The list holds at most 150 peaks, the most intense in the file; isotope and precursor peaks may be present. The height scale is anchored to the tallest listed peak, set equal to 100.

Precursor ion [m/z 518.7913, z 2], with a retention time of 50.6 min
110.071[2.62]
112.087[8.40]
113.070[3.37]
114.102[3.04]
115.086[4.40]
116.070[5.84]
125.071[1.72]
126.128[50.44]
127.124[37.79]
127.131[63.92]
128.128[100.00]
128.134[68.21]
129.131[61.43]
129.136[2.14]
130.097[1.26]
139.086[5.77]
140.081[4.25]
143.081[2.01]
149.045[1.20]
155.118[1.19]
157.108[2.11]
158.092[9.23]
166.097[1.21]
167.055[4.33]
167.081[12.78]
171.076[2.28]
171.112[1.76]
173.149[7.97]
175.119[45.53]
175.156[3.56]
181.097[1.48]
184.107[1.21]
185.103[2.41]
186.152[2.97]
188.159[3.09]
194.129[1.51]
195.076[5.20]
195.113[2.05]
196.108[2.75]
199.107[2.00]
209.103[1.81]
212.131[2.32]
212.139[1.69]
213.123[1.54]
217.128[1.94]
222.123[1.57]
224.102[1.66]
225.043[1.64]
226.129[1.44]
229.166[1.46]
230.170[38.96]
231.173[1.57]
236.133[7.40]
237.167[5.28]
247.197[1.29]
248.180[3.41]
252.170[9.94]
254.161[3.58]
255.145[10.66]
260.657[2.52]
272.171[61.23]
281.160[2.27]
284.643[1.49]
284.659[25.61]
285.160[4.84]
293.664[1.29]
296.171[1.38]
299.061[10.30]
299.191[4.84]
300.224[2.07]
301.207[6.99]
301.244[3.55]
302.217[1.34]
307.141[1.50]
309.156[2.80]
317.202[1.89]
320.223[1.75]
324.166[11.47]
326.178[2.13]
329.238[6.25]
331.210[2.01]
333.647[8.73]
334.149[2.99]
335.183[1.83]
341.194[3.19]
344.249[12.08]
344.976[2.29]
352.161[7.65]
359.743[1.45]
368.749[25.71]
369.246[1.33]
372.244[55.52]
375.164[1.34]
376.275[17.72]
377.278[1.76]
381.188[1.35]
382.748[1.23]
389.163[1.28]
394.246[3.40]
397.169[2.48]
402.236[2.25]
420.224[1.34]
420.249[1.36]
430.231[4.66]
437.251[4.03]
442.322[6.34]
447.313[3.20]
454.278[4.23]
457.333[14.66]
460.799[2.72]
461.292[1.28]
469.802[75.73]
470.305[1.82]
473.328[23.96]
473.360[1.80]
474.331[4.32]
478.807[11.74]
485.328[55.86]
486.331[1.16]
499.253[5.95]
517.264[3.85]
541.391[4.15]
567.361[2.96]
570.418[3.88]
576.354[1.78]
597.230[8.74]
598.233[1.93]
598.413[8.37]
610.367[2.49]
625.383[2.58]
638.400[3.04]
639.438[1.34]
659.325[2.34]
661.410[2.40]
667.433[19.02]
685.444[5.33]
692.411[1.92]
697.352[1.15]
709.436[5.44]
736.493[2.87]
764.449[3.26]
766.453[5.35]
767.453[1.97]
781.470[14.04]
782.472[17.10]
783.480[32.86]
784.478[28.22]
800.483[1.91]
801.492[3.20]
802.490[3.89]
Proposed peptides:
#1 [+229.1629]-VIVGS[+79.9663]PR	likely, 80%
#2 [+229.1629]-VLVGS[+79.9663]PR	unlikely, 15%
The sequence fits with Ile and with Leu.
Observed mass: 1035.568 Da
Interpreted peaks (top candidate):
175.119,y1+
272.171,y2+
329.238,b1+
442.322,b2+
541.391,b3+
598.413,b4+
157.108,y1-H2O+
158.092,y1-NH3+
254.161,y2-H2O+
255.145,y2-NH3+
341.194,y3-H3PO4+
610.367,y6-H3PO4+
667.433,b5-H3PO4+
301.244,a1+
570.418,a4+
469.802,p-H3PO4++
112.087,Imm-R-NH3
230.170,tag ion
126.128,reporter ion
127.124,reporter ion
127.131,reporter ion
128.128,reporter ion
128.134,reporter ion
129.131,reporter ion
129.136,reporter ion
231.173,tag ion M+1
470.305,p-H3PO4++ M+1

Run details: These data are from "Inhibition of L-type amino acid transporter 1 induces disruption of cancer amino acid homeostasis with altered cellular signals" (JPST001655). Sampled organism(s): Homo sapiens. Protein digestion was performed with trypsin. MS used: Q Exactive.